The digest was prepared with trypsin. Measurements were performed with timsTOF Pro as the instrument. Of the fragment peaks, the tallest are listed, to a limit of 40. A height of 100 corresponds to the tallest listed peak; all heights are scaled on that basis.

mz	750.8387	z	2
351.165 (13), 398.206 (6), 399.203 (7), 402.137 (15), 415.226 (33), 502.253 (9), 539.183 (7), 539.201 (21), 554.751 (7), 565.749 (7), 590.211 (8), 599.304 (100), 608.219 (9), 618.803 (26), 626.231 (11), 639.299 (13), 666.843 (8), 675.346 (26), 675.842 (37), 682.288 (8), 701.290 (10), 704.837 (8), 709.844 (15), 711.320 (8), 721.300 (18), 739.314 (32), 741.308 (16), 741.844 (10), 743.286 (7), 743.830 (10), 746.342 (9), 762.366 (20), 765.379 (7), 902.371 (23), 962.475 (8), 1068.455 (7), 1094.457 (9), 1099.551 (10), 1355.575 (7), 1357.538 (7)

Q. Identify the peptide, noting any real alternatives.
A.
1. C(triox)LHHSIYPSPGNK	90%

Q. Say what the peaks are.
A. 398.206: y4-17, 402.137: b3, 415.226: y4, 502.253: y5, 539.201: b4, 599.304: y6, 608.219: b5-18, 618.803: y11^2+, 626.231: b5, 666.843: y12-17^2+, 675.346: y12^2+, 675.842: y12^2+ isotope, 711.320: a6, 721.300: b6-18, 739.314: b6, 741.844: precursor-18^2+, 762.366: y7, 902.371: b7, 962.475: y9, 1068.455: b9-18, 1099.551: y10

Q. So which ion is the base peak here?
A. m/z 599.304 is y6: the last 6 residues (PSPGNK), charge 1+.

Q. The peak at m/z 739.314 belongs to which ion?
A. mz=739.314; ion=b6; description=the first 6 residues (CLHHSI), charge 1+